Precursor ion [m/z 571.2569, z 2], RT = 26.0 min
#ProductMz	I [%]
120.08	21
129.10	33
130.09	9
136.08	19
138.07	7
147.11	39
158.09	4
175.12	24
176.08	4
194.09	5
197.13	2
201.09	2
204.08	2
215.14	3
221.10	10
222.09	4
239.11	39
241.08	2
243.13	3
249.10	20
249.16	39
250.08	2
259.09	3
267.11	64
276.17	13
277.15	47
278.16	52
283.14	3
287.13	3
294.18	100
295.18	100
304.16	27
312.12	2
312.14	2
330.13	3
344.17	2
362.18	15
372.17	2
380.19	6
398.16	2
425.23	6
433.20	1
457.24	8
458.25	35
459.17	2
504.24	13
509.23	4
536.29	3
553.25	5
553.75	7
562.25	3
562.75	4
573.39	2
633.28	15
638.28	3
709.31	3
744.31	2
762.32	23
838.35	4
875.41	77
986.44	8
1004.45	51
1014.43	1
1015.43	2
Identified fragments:
  158.09 y1-NH3+
  175.12 y1+
  201.09 internal EA
  215.14 internal EL-CO
  239.11 a2+
  241.08 internal EE-H2O
  243.13 internal EL
  249.10 b2-H2O+
  259.09 internal EE
  267.11 b2+
  287.13 y2-NH3+
  304.16 y2+
  312.12 internal EEA-H2O
  330.13 internal EEA
  362.18 b3-H2O+
  372.17 internal ELE
  380.19 b3+
  433.20 y3+
  459.17 internal EEAE
  504.24 y4+
  509.23 b4+
  562.25 prec-H2O++
  562.75 prec-H2O++ isotope
  633.28 y5+
  638.28 b5+
  709.31 b6+
  744.31 y6-H2O+
  762.32 y6+
  838.35 b7+
  875.41 y7+
  986.44 y8-H2O+
  1004.45 y8+
Call: HELEEAEER, probability 99%
PTMs: none; Error: -4.8 ppm; Matched intensity: 43%; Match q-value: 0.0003; Observed mass: 1140.499 Da; Order not shown by the fragments: none

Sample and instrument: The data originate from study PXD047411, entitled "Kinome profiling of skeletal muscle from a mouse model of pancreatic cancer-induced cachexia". The sample under study is from Mus musculus. Conditions of this sample: strain: C57BL/6J; material: quadriceps muscle; extract: multiplexed kinase inhibitor bead enrichment. Peptides were produced with trypsin as the protease. The peptide ions were fragmented by HCD; the mass spectrometer was Q Exactive HF.